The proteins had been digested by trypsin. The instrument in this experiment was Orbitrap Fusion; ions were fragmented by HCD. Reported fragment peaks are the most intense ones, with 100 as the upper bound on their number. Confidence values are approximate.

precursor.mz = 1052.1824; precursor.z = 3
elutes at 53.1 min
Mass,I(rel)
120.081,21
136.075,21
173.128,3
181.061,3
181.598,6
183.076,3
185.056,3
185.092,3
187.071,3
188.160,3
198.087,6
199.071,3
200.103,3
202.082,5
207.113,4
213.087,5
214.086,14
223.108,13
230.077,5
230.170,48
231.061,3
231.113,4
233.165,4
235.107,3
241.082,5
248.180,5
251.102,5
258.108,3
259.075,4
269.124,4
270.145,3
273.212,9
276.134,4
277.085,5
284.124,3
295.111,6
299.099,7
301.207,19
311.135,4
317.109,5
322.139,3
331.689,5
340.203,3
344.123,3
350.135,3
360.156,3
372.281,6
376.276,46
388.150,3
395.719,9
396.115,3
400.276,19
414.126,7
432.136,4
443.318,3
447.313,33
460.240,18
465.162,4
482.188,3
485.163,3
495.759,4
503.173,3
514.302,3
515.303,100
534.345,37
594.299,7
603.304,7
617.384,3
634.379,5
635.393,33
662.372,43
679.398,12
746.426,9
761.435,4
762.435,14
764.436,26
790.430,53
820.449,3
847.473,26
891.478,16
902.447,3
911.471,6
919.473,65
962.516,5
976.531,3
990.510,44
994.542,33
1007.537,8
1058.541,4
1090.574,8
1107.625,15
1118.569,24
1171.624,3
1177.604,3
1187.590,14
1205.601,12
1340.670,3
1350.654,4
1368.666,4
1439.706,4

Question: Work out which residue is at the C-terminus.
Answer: Residue: lysine (K).

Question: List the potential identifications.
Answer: (tmt)-AVDFQEAQSYADDNSLLFM(ox)ETSAK(tmt)
Match confidence: 99%

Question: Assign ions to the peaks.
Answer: 120.08 Imm-F; 136.08 Imm-Y; 187.07 internal-AD; 200.10 internal-AQ; 202.08 internal-NS; 207.11 internal-YA-CO; 223.11 internal-SY-CO; 230.08 internal-DN; 230.17 tag ion; 231.06 internal-DD; 235.11 internal-YA; 251.10 internal-SY; 258.11 internal-QE; 259.08 internal-M(ox)E-H2O; 273.21 a1; 276.13 internal-FQ; 277.09 internal-M(ox)E; 295.11 internal-FM(ox); 299.10 internal-DNS-H2O; 301.21 b1; 317.11 internal-DNS; 322.14 internal-SYA; 350.14 internal-YAD; 372.28 a2; 376.28 y1; 400.28 b2; 432.14 internal-DDNS; 447.31 y2; 465.16 internal-YADD; 515.30 b3; 534.35 y3; 617.38 y4-H2O; 634.38 a4; 635.39 y4; 662.37 b4; 746.43 y5-H2O; 762.44 a5; 764.44 y5; 790.43 b5; 847.47 y6-CH4SO; 891.48 a6; 902.45 b6-NH3; 911.47 y6; 919.47 b6; 962.52 a7; 990.51 b7; 994.54 y7-CH4SO; 1058.54 y7; 1090.57 a8; 1107.63 y8-CH4SO; 1118.57 b8; 1171.62 y8; 1177.60 a9; 1187.59 b9-H2O; 1205.60 b9; 1340.67 a10; 1350.65 b10-H2O; 1368.67 b10; 1439.71 b11

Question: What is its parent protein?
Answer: Ras-related protein Rab-5A (Rab5a, M0RC99), residues 142 to 165.

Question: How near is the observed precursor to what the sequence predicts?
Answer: The calculated m/z comes out at 1052.1812, for an error of +1.1 ppm.